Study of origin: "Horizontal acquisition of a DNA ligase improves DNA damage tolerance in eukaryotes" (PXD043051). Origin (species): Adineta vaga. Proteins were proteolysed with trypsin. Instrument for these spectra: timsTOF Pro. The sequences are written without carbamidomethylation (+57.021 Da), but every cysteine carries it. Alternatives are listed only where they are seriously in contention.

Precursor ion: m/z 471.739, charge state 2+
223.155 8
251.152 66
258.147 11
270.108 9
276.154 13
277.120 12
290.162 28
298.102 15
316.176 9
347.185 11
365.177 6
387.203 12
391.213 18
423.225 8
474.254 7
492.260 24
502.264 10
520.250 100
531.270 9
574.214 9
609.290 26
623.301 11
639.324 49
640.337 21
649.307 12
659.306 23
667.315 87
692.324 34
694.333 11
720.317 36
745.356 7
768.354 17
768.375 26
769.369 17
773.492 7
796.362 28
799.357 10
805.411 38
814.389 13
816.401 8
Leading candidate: HLT[-18.0106]GEFEK
Match probability: 0.90
Other contenders: none
Modified residues: dehydration on T3 | Formula: C43H63N11O13 | Monoisotopic mass: 941.4607 Da | Matched intensity: 64% | Cleavages seen: 7 of 7 | Order taken from the database: none
Peak annotations: 276.154 y2; 423.225 y3; 609.290 y5; 692.324 y6; 805.411 y7; 251.152 b2; 391.213 b4; 520.250 b5; 667.315 b6; 796.362 b7; 258.147 y2-18; 316.176 b3-18; 649.307 b6-18; 223.155 a2; 492.260 a5; 639.324 a6; 270.108 internal T[-18.0106]GE; 277.120 internal EF